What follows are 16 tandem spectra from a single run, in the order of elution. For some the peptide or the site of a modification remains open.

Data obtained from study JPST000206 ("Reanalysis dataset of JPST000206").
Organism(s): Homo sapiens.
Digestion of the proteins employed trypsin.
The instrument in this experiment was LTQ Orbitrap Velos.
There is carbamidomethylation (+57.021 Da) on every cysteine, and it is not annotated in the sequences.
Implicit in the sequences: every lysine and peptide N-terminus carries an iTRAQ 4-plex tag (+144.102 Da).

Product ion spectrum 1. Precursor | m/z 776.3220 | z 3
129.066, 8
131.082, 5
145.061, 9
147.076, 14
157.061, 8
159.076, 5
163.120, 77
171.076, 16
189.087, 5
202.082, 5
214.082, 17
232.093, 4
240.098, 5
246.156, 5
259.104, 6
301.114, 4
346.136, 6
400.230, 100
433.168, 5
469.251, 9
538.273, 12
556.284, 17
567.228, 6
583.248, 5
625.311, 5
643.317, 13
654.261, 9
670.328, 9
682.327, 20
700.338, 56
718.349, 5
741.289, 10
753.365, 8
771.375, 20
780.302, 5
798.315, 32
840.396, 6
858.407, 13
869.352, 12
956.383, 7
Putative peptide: SSGNSSSSGSGSGSTSAGSSS[Phospho]PGAR
Certainty: 90%
Formula: C80[13C]3H140N30[15N]O45P
Backbone bonds with an ion: 8 of 24
From protein: Aspartyl/asparaginyl beta-hydroxylase (ASPH, Q12797)
Marked peaks:
129.066, 8 int AG
131.082, 5 int SA-CO
145.061, 9 int SG
147.076, 14 n/a
157.061, 8 n/a
159.076, 5 int SA
163.120, 77 n/a
171.076, 16 int ST-H2O
189.087, 5 int ST
202.082, 5 int NS
214.082, 17 int SSG-H2O
232.093, 4 int SSG
240.098, 5 n/a
246.156, 5 y2
259.104, 6 int SGN
301.114, 4 n/a
346.136, 6 int SGNS
400.230, 100 y4
433.168, 5 n/a
469.251, 9 y5-H3PO4
538.273, 12 n/a
556.284, 17 y6-H3PO4
567.228, 6 y5
583.248, 5 n/a
625.311, 5 n/a
643.317, 13 y7-H3PO4
654.261, 9 y6
670.328, 9 n/a
682.327, 20 n/a
700.338, 56 y8-H3PO4
718.349, 5 n/a
741.289, 10 y7
753.365, 8 n/a
771.375, 20 y9-H3PO4
780.302, 5 y8-H2O
798.315, 32 y8
840.396, 6 n/a
858.407, 13 y10-H3PO4
869.352, 12 y9
956.383, 7 y10

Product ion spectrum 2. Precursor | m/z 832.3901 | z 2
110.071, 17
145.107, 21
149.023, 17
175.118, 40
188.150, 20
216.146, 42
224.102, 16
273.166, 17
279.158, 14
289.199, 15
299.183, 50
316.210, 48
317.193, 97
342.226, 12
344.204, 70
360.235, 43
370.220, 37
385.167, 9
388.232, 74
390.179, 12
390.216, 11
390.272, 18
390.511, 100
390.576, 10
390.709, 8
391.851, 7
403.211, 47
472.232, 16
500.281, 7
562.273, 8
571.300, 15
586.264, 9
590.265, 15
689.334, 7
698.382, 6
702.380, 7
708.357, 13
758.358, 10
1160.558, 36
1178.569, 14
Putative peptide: ATAPQT[Phospho]QHVSPM[Oxidation]R
Certainty: 50%
Also possible: ATAPQTQHVS[Phospho]PM[Oxidation]R - 25%; ATAPQT[Phospho]QH[Oxidation]VSPMR - 10%
Positional isomers that this scan does not fully resolve.
From protein: Elongation factor 1-delta (EEF1D, P29692)
Marked peaks under the best match:
110.071, 17 imm. H
145.107, 21 n/a
149.023, 17 n/a
175.118, 40 y1
188.150, 20 a1
216.146, 42 b1
224.102, 16 n/a
273.166, 17 n/a
279.158, 14 n/a
289.199, 15 a2
299.183, 50 b2-H2O
316.210, 48 n/a
317.193, 97 b2
342.226, 12 n/a
344.204, 70 n/a
360.235, 43 a3
370.220, 37 b3-H2O
385.167, 9 n/a
388.232, 74 b3
390.179, 12 n/a
390.216, 11 n/a
390.272, 18 n/a
390.511, 100 n/a
390.576, 10 n/a
390.709, 8 n/a
391.851, 7 n/a
403.211, 47 n/a
472.232, 16 n/a
500.281, 7 n/a
562.273, 8 n/a
571.300, 15 n/a
586.264, 9 n/a
590.265, 15 n/a
689.334, 7 n/a
698.382, 6 n/a
702.380, 7 n/a
708.357, 13 n/a
758.358, 10 n/a
1160.558, 36 n/a
1178.569, 14 y10-H3PO4

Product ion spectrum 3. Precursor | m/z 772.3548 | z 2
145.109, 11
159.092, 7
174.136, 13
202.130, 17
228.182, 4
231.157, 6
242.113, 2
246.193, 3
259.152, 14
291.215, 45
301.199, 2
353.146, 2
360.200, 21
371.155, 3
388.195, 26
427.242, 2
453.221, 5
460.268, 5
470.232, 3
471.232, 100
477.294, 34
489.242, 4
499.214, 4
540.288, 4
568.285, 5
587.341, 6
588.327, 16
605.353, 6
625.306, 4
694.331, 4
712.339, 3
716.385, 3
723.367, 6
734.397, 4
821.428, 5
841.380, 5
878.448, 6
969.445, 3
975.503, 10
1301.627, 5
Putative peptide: GGET[Phospho]PGSEQWK
Certainty: 99%
Formula: C58[13C]6H99N16[15N]2O24P
Backbone bonds with an ion: 10 of 10
From protein: C-Jun-amino-terminal kinase-interacting protein 4 (SPAG9, O60271)
Marked peaks:
145.109, 11 whole tag
159.092, 7 imm. W
174.136, 13 a1
202.130, 17 b1
228.182, 4 n/a
231.157, 6 a2
242.113, 2 int PGS
246.193, 3 n/a
259.152, 14 b2
291.215, 45 y1
301.199, 2 n/a
353.146, 2 n/a
360.200, 21 a3
371.155, 3 int PGSE
388.195, 26 b3
427.242, 2 n/a
453.221, 5 n/a
460.268, 5 y2-NH3
470.232, 3 n/a
471.232, 100 b4-H3PO4
477.294, 34 y2
489.242, 4 n/a
499.214, 4 int PGSEQ
540.288, 4 n/a
568.285, 5 b5-H3PO4
587.341, 6 y3-H2O
588.327, 16 y3-NH3
605.353, 6 y3
625.306, 4 b6-H3PO4
694.331, 4 n/a
712.339, 3 b7-H3PO4
716.385, 3 y4-H2O
723.367, 6 p-H3PO4^2+
734.397, 4 y4
821.428, 5 y5
841.380, 5 b8-H3PO4
878.448, 6 y6
969.445, 3 b9-H3PO4
975.503, 10 y7
1301.627, 5 n/a

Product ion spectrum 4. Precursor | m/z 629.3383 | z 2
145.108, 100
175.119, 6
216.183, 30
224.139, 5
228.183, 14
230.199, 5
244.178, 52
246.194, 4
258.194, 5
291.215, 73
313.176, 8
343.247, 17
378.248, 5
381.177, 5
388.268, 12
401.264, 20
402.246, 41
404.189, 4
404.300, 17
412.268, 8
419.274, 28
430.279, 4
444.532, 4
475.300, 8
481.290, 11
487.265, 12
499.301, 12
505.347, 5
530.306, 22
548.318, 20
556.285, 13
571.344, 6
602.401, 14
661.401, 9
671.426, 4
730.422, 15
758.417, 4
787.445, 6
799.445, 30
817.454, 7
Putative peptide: VVSS[Phospho]IEQK
Certainty: 95%
Formula: C46[13C]6H93N12[15N]2O19P
Backbone bonds with an ion: 7 of 7
From protein: 14-3-3 protein zeta/delta (YWHAZ, P63104)
Marked peaks:
145.108, 100 whole tag
175.119, 6 n/a
216.183, 30 a1
224.139, 5 n/a
228.183, 14 n/a
230.199, 5 n/a
244.178, 52 b1
246.194, 4 n/a
258.194, 5 n/a
291.215, 73 y1
313.176, 8 n/a
343.247, 17 b2
378.248, 5 n/a
381.177, 5 n/a
388.268, 12 n/a
401.264, 20 y2-H2O
402.246, 41 y2-NH3
404.189, 4 n/a
404.300, 17 n/a
412.268, 8 b3-H2O
419.274, 28 y2
430.279, 4 b3
444.532, 4 n/a
475.300, 8 n/a
481.290, 11 n/a
487.265, 12 n/a
499.301, 12 b4-H3PO4
505.347, 5 n/a
530.306, 22 y3-H2O
548.318, 20 y3
556.285, 13 n/a
571.344, 6 n/a
602.401, 14 n/a
661.401, 9 y4
671.426, 4 n/a
730.422, 15 y5-H3PO4
758.417, 4 n/a
787.445, 6 n/a
799.445, 30 n/a
817.454, 7 y6-H3PO4

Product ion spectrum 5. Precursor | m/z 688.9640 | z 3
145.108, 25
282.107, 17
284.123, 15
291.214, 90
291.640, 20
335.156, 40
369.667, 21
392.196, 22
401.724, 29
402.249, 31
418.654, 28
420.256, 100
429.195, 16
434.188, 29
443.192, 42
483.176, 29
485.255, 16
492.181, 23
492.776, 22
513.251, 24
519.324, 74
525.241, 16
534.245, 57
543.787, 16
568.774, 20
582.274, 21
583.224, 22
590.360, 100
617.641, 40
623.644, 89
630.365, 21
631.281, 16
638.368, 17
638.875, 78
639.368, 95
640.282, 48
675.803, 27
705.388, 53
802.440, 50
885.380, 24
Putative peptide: SSGHS[Phospho]SSELS[Phospho]PDAVEK
Certainty: 95%
Formula: C73[13C]6H131N21[15N]2O37P2
Backbone bonds with an ion: 8 of 15
From protein: Serine/arginine repetitive matrix protein 2 (SRRM2, Q9UQ35)
Marked peaks:
145.108, 25 whole tag
282.107, 17 n/a
284.123, 15 int PDA
291.214, 90 y1
291.640, 20 b5-H3PO4^2+
335.156, 40 b6-H3PO4^2+
369.667, 21 n/a
392.196, 22 n/a
401.724, 29 y6^2+
402.249, 31 y2-H2O
418.654, 28 b7-H2O^2+
420.256, 100 y2
429.195, 16 n/a
434.188, 29 n/a
443.192, 42 b8-H3PO4^2+
483.176, 29 b8-H2O^2+
485.255, 16 a4
492.181, 23 b8^2+
492.776, 22 y8-H3PO4^2+
513.251, 24 b4
519.324, 74 y3
525.241, 16 n/a
534.245, 57 n/a
543.787, 16 n/a
568.774, 20 n/a
582.274, 21 b5-H3PO4
583.224, 22 n/a
590.360, 100 y4
617.641, 40 n/a
623.644, 89 n/a
630.365, 21 n/a
631.281, 16 n/a
638.368, 17 n/a
638.875, 78 n/a
639.368, 95 n/a
640.282, 48 n/a
675.803, 27 n/a
705.388, 53 y5
802.440, 50 y6
885.380, 24 b8-H3PO4

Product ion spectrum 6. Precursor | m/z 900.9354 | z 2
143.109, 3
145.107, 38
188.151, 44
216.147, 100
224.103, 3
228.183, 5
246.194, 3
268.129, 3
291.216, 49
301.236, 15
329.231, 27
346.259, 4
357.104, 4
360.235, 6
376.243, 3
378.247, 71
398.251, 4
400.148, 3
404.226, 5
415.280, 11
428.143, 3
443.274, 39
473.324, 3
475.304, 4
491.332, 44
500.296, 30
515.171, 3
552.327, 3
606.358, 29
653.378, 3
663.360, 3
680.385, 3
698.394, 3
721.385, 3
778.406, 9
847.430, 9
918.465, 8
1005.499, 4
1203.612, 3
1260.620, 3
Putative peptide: AINGPTSAS[Phospho]GDDISK
Certainty: 90%
Also possible: AINGPTS[Phospho]ASGDDISK - 10%
Positional isomers that this scan does not fully resolve.
Formula: C66[13C]6H122N19[15N]2O30P
Backbone bonds with an ion: 11 of 14
From protein: RNA-binding protein FXR1 (FXR1, P51114)
Marked peaks under the best match:
143.109, 3 n/a
145.107, 38 n/a
188.151, 44 a1
216.147, 100 b1
224.103, 3 n/a
228.183, 5 n/a
246.194, 3 n/a
268.129, 3 n/a
291.216, 49 y1
301.236, 15 a2
329.231, 27 b2
346.259, 4 n/a
357.104, 4 n/a
360.235, 6 y2-H2O
376.243, 3 n/a
378.247, 71 y2
398.251, 4 n/a
400.148, 3 n/a
404.226, 5 n/a
415.280, 11 a3
428.143, 3 n/a
443.274, 39 b3
473.324, 3 y3-H2O
475.304, 4 n/a
491.332, 44 y3
500.296, 30 b4
515.171, 3 n/a
552.327, 3 n/a
606.358, 29 y4
653.378, 3 n/a
663.360, 3 n/a
680.385, 3 b6-H2O
698.394, 3 b6
721.385, 3 y5
778.406, 9 y6
847.430, 9 y7-H3PO4
918.465, 8 y8-H3PO4
1005.499, 4 y9-H3PO4
1203.612, 3 n/a
1260.620, 3 y12-H3PO4

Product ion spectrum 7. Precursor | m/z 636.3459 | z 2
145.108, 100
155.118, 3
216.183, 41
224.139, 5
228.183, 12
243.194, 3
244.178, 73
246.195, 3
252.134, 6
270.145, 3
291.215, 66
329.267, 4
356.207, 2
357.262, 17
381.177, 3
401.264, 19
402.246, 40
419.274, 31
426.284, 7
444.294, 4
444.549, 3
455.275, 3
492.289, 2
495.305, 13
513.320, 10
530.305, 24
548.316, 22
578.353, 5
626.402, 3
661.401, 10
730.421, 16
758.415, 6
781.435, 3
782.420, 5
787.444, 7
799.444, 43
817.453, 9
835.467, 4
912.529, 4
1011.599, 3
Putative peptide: VISS[Phospho]IEQK
Certainty: 95%
Formula: C47[13C]6H95N12[15N]2O19P
Backbone bonds with an ion: 7 of 7
Marked peaks:
145.108, 100 whole tag
155.118, 3 n/a
216.183, 41 a1
224.139, 5 n/a
228.183, 12 n/a
243.194, 3 n/a
244.178, 73 b1
246.195, 3 n/a
252.134, 6 n/a
270.145, 3 n/a
291.215, 66 y1
329.267, 4 a2
356.207, 2 n/a
357.262, 17 b2
381.177, 3 n/a
401.264, 19 y2-H2O
402.246, 40 y2-NH3
419.274, 31 y2
426.284, 7 b3-H2O
444.294, 4 b3
444.549, 3 n/a
455.275, 3 n/a
492.289, 2 n/a
495.305, 13 n/a
513.320, 10 b4-H3PO4
530.305, 24 y3-H2O
548.316, 22 y3
578.353, 5 n/a
626.402, 3 b5-H3PO4
661.401, 10 y4
730.421, 16 y5-H3PO4
758.415, 6 n/a
781.435, 3 n/a
782.420, 5 n/a
787.444, 7 n/a
799.444, 43 n/a
817.453, 9 y6-H3PO4
835.467, 4 n/a
912.529, 4 n/a
1011.599, 3 n/a

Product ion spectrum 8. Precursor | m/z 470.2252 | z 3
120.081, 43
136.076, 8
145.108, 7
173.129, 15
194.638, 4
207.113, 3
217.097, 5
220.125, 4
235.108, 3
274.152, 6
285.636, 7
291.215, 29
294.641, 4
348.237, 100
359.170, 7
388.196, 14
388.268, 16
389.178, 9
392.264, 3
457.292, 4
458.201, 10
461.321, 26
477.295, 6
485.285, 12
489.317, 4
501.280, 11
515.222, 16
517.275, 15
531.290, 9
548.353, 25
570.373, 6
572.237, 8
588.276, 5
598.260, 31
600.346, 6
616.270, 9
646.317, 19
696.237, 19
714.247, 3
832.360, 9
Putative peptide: EDS[Phospho]GTFSLGK
Certainty: 98%
Formula: C52[13C]6H94N13[15N]2O23P
Backbone bonds with an ion: 7 of 9
From protein: Interferon-inducible double-stranded RNA-dependent protein kinase activator A (PRKRA, O75569)
Marked peaks:
120.081, 43 imm. F
136.076, 8 n/a
145.108, 7 n/a
173.129, 15 n/a
194.638, 4 n/a
207.113, 3 int FS-CO
217.097, 5 int FS-H2O
220.125, 4 n/a
235.108, 3 int FS
274.152, 6 b1
285.636, 7 n/a
291.215, 29 y1
294.641, 4 n/a
348.237, 100 y2
359.170, 7 n/a
388.196, 14 n/a
388.268, 16 n/a
389.178, 9 b2
392.264, 3 n/a
457.292, 4 n/a
458.201, 10 b3-H3PO4
461.321, 26 y3
477.295, 6 n/a
485.285, 12 n/a
489.317, 4 n/a
501.280, 11 n/a
515.222, 16 b4-H3PO4
517.275, 15 n/a
531.290, 9 n/a
548.353, 25 y4
570.373, 6 n/a
572.237, 8 n/a
588.276, 5 n/a
598.260, 31 n/a
600.346, 6 n/a
616.270, 9 b5-H3PO4
646.317, 19 n/a
696.237, 19 b5-H2O
714.247, 3 b5
832.360, 9 n/a

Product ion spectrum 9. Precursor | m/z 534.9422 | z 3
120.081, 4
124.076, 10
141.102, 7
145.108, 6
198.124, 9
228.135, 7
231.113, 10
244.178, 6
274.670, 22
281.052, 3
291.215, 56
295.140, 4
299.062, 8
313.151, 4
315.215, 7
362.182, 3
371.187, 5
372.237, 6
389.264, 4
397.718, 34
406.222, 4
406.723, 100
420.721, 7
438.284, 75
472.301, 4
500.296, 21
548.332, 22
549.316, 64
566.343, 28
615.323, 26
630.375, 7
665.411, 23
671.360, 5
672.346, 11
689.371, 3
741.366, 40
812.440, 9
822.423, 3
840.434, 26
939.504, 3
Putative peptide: VAGQDGS[Phospho]VVQFK
Certainty: 99%
Formula: C62[13C]6H112N17[15N]2O23P
Backbone bonds with an ion: 10 of 11
Marked peaks:
120.081, 4 imm. F
124.076, 10 n/a
141.102, 7 n/a
145.108, 6 whole tag
198.124, 9 n/a
228.135, 7 int VQ
231.113, 10 n/a
244.178, 6 b1
274.670, 22 n/a
281.052, 3 n/a
291.215, 56 y1
295.140, 4 n/a
299.062, 8 n/a
313.151, 4 n/a
315.215, 7 b2
362.182, 3 n/a
371.187, 5 n/a
372.237, 6 b3
389.264, 4 n/a
397.718, 34 n/a
406.222, 4 n/a
406.723, 100 n/a
420.721, 7 n/a
438.284, 75 y2
472.301, 4 a4
500.296, 21 b4
548.332, 22 y3-H2O
549.316, 64 y3-NH3
566.343, 28 y3
615.323, 26 b5
630.375, 7 n/a
665.411, 23 y4
671.360, 5 n/a
672.346, 11 b6
689.371, 3 n/a
741.366, 40 b7-H3PO4
812.440, 9 n/a
822.423, 3 n/a
840.434, 26 b8-H3PO4
939.504, 3 b9-H3PO4

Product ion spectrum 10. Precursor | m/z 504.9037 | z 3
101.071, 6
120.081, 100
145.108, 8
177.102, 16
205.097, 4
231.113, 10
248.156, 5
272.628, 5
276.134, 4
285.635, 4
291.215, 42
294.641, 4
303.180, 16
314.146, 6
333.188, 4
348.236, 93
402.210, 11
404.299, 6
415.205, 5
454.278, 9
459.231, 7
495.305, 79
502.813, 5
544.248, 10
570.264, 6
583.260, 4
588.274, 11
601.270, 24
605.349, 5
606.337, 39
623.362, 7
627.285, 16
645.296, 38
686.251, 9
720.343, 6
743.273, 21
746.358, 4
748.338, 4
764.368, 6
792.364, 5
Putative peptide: STS[Phospho]GEGFQFGK
Certainty: 90%
Also possible: ST[Phospho]SGEGFQFGK - 5%
Positional isomers that this scan does not fully resolve.
Formula: C58[13C]6H98N15[15N]2O23P
Backbone bonds with an ion: 7 of 10
Marked peaks under the best match:
101.071, 6 imm. Q
120.081, 100 imm. F
145.108, 8 whole tag
177.102, 16 int GF-CO
205.097, 4 int GF
231.113, 10 n/a
248.156, 5 y3^2+
272.628, 5 n/a
276.134, 4 int FQ
285.635, 4 n/a
291.215, 42 y1
294.641, 4 n/a
303.180, 16 n/a
314.146, 6 n/a
333.188, 4 b2
348.236, 93 y2
402.210, 11 b3-H3PO4
404.299, 6 n/a
415.205, 5 n/a
454.278, 9 n/a
459.231, 7 b4-H3PO4
495.305, 79 y3
502.813, 5 n/a
544.248, 10 n/a
570.264, 6 n/a
583.260, 4 n/a
588.274, 11 b5-H3PO4
601.270, 24 n/a
605.349, 5 y4-H2O
606.337, 39 y4-NH3
623.362, 7 y4
627.285, 16 n/a
645.296, 38 b6-H3PO4
686.251, 9 b5
720.343, 6 n/a
743.273, 21 b6
746.358, 4 n/a
748.338, 4 n/a
764.368, 6 n/a
792.364, 5 b7-H3PO4

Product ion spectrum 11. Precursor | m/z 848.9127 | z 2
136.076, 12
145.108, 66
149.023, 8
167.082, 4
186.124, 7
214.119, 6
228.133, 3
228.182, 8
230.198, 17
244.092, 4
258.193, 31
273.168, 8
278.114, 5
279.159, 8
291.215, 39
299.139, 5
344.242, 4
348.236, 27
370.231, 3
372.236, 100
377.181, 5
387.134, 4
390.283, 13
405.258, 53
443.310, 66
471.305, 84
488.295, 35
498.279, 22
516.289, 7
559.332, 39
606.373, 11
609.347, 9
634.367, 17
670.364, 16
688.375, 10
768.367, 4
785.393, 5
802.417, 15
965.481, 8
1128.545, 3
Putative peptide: INVYYNEAT[Phospho]GGK
Certainty: 99%
Formula: C67[13C]6H114N17[15N]2O25P
Backbone bonds with an ion: 7 of 11
From protein: Tubulin beta-4B chain (TUBB4B, P68371)
Marked peaks:
136.076, 12 imm. Y
145.108, 66 whole tag
149.023, 8 n/a
167.082, 4 n/a
186.124, 7 int NV-CO
214.119, 6 int NV
228.133, 3 n/a
228.182, 8 n/a
230.198, 17 a1
244.092, 4 int NE
258.193, 31 b1
273.168, 8 n/a
278.114, 5 int YN
279.159, 8 n/a
291.215, 39 y1
299.139, 5 n/a
344.242, 4 a2
348.236, 27 y2
370.231, 3 n/a
372.236, 100 b2
377.181, 5 int NVY
387.134, 4 n/a
390.283, 13 n/a
405.258, 53 y3
443.310, 66 a3
471.305, 84 b3
488.295, 35 y4-H3PO4
498.279, 22 n/a
516.289, 7 n/a
559.332, 39 y5-H3PO4
606.373, 11 a4
609.347, 9 n/a
634.367, 17 b4
670.364, 16 n/a
688.375, 10 y6-H3PO4
768.367, 4 n/a
785.393, 5 n/a
802.417, 15 y7-H3PO4
965.481, 8 y8-H3PO4
1128.545, 3 y9-H3PO4

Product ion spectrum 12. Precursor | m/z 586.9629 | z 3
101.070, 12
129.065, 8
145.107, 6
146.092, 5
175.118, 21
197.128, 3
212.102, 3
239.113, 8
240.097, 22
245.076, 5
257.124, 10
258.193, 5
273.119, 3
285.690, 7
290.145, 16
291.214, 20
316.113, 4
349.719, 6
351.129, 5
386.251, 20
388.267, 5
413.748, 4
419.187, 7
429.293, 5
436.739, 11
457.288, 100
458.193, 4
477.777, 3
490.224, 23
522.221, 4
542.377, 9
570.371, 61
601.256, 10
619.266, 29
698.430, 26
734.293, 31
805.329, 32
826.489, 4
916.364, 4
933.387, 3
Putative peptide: IQALQQQADEAEDR
Certainty: 99%
Formula: C69[13C]3H119N22[15N]O28
Backbone bonds with an ion: 13 of 13
From protein: Tropomyosin alpha-4 chain (TPM4, P67936)
Marked peaks:
101.070, 12 imm. Q
129.065, 8 n/a
145.107, 6 whole tag
146.092, 5 n/a
175.118, 21 y1
197.128, 3 n/a
212.102, 3 n/a
239.113, 8 n/a
240.097, 22 n/a
245.076, 5 int DE
257.124, 10 int QQ
258.193, 5 b1
273.119, 3 y2-NH3
285.690, 7 n/a
290.145, 16 y2
291.214, 20 n/a
316.113, 4 int ADE
349.719, 6 n/a
351.129, 5 n/a
386.251, 20 b2
388.267, 5 n/a
413.748, 4 n/a
419.187, 7 y3
429.293, 5 a3
436.739, 11 n/a
457.288, 100 b3
458.193, 4 y8-H2O^2+
477.777, 3 n/a
490.224, 23 y4
522.221, 4 y9-H2O^2+
542.377, 9 a4
570.371, 61 b4
601.256, 10 y5-H2O
619.266, 29 y5
698.430, 26 b5
734.293, 31 y6
805.329, 32 y7
826.489, 4 b6
916.364, 4 y8-NH3
933.387, 3 y8

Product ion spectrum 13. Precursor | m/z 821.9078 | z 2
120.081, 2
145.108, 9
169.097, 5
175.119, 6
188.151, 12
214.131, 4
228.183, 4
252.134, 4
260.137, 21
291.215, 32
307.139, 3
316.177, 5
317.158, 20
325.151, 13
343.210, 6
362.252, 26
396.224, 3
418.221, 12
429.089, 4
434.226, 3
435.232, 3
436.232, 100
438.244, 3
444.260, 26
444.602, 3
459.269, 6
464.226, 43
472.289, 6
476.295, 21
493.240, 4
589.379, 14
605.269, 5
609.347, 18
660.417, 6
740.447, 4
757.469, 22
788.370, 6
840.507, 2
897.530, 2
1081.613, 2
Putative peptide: DGFPSGT[Phospho]PALNAK
Certainty: 90%
Also possible: DGFPS[Phospho]GTPALNAK - 10%
Positional isomers that this scan does not fully resolve.
Formula: C64[13C]6H112N17[15N]2O24P
Backbone bonds with an ion: 9 of 12
From protein: Serine/threonine-protein kinase PAK 2 (PAK2, Q13177)
Marked peaks under the best match:
120.081, 2 imm. F
145.108, 9 whole tag
169.097, 5 int PA
175.119, 6 n/a
188.151, 12 n/a
214.131, 4 n/a
228.183, 4 n/a
252.134, 4 n/a
260.137, 21 b1
291.215, 32 y1
307.139, 3 n/a
316.177, 5 n/a
317.158, 20 b2
325.151, 13 n/a
343.210, 6 n/a
362.252, 26 y2
396.224, 3 int PALN
418.221, 12 n/a
429.089, 4 n/a
434.226, 3 n/a
435.232, 3 n/a
436.232, 100 a3
438.244, 3 n/a
444.260, 26 n/a
444.602, 3 n/a
459.269, 6 y3-NH3
464.226, 43 b3
472.289, 6 n/a
476.295, 21 y3
493.240, 4 n/a
589.379, 14 y4
605.269, 5 n/a
609.347, 18 n/a
660.417, 6 y5
740.447, 4 y6-NH3
757.469, 22 y6
788.370, 6 b7-H3PO4
840.507, 2 y7-H3PO4
897.530, 2 y8-H3PO4
1081.613, 2 y10-H3PO4

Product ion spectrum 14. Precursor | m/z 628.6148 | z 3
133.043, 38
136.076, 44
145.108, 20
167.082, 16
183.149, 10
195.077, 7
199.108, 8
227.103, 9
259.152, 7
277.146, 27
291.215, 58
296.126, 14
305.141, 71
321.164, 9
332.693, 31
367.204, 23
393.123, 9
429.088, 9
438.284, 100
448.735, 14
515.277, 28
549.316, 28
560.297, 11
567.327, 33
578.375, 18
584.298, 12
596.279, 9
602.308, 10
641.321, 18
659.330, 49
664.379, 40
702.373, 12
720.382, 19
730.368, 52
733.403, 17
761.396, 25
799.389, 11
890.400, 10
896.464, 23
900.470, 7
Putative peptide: CPLSGACYS[Phospho]PEFK
Certainty: 99%
Formula: C74[13C]6H123N18[15N]2O26PS2
Backbone bonds with an ion: 10 of 12
From protein: Coatomer subunit alpha (COPA, P53621)
Marked peaks:
133.043, 38 imm. C(cam)
136.076, 44 imm. Y
145.108, 20 whole tag
167.082, 16 n/a
183.149, 10 n/a
195.077, 7 n/a
199.108, 8 int PE-CO
227.103, 9 int PE
259.152, 7 n/a
277.146, 27 a1
291.215, 58 y1
296.126, 14 n/a
305.141, 71 b1
321.164, 9 n/a
332.693, 31 y4^2+
367.204, 23 y5-H3PO4^2+
393.123, 9 n/a
429.088, 9 n/a
438.284, 100 y2
448.735, 14 y6-H3PO4^2+
515.277, 28 b3
549.316, 28 y3-H2O
560.297, 11 n/a
567.327, 33 y3
578.375, 18 n/a
584.298, 12 b4-H2O
596.279, 9 n/a
602.308, 10 b4
641.321, 18 b5-H2O
659.330, 49 b5
664.379, 40 y4
702.373, 12 a6
720.382, 19 n/a
730.368, 52 b6
733.403, 17 y5-H3PO4
761.396, 25 n/a
799.389, 11 n/a
890.400, 10 b7
896.464, 23 y6-H3PO4
900.470, 7 n/a

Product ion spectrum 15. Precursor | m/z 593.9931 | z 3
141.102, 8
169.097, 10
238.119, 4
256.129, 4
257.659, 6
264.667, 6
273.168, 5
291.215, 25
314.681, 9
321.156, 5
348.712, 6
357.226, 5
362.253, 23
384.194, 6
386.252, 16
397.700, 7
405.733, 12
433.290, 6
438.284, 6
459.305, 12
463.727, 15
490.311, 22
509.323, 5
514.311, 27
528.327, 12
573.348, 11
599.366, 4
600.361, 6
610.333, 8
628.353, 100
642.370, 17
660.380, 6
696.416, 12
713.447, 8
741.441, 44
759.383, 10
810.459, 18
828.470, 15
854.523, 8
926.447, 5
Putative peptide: GALQNIIPAST[Phospho]GAAK
Certainty: 70%
Also possible: GALQNIIPAS[Phospho]TGAAK - 30%
Positional isomers that this scan does not fully resolve.
From protein: Glyceraldehyde-3-phosphate dehydrogenase (GAPDH, P04406)
Marked peaks under the best match:
141.102, 8 int PA-CO
169.097, 10 int PA
238.119, 4 int PAS-H2O
256.129, 4 int PAS
257.659, 6 n/a
264.667, 6 n/a
273.168, 5 b2
291.215, 25 y1
314.681, 9 n/a
321.156, 5 n/a
348.712, 6 n/a
357.226, 5 n/a
362.253, 23 y2
384.194, 6 n/a
386.252, 16 b3
397.700, 7 n/a
405.733, 12 n/a
433.290, 6 y3
438.284, 6 n/a
459.305, 12 n/a
463.727, 15 y8^2+
490.311, 22 y4
509.323, 5 n/a
514.311, 27 b4
528.327, 12 n/a
573.348, 11 y5-H3PO4
599.366, 4 n/a
600.361, 6 a5
610.333, 8 n/a
628.353, 100 b5
642.370, 17 n/a
660.380, 6 y6-H3PO4
696.416, 12 n/a
713.447, 8 a6
741.441, 44 b6
759.383, 10 n/a
810.459, 18 n/a
828.470, 15 y8-H3PO4
854.523, 8 b7
926.447, 5 y8

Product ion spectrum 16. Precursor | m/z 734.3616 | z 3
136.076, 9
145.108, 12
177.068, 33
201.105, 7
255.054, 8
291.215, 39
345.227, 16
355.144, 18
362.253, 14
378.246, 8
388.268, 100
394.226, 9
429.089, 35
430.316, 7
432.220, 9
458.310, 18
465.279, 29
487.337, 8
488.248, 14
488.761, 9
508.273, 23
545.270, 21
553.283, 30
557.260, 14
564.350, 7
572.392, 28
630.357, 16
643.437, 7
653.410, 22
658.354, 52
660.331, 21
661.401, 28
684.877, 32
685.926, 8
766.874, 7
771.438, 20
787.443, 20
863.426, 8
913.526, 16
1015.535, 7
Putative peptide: EVDGLLTSEPMGS[Phospho]PVSSK
Certainty: 99%
Formula: C85[13C]6H154N21[15N]2O35PS
Backbone bonds with an ion: 10 of 17
From protein: Ataxin-2-like protein (ATXN2L, Q8WWM7)
Marked peaks:
136.076, 9 n/a
145.108, 12 whole tag
177.068, 33 n/a
201.105, 7 n/a
255.054, 8 n/a
291.215, 39 y1
345.227, 16 a2
355.144, 18 n/a
362.253, 14 n/a
378.246, 8 y2
388.268, 100 n/a
394.226, 9 y7-H3PO4^2+
429.089, 35 n/a
430.316, 7 n/a
432.220, 9 n/a
458.310, 18 n/a
465.279, 29 y3
487.337, 8 n/a
488.248, 14 b3
488.761, 9 n/a
508.273, 23 y9-H3PO4^2+
545.270, 21 b4
553.283, 30 n/a
557.260, 14 y9^2+
564.350, 7 y4
572.392, 28 n/a
630.357, 16 a5
643.437, 7 n/a
653.410, 22 n/a
658.354, 52 b5
660.331, 21 n/a
661.401, 28 y5
684.877, 32 n/a
685.926, 8 n/a
766.874, 7 n/a
771.438, 20 b6
787.443, 20 y7-H3PO4
863.426, 8 n/a
913.526, 16 n/a
1015.535, 7 y9-H3PO4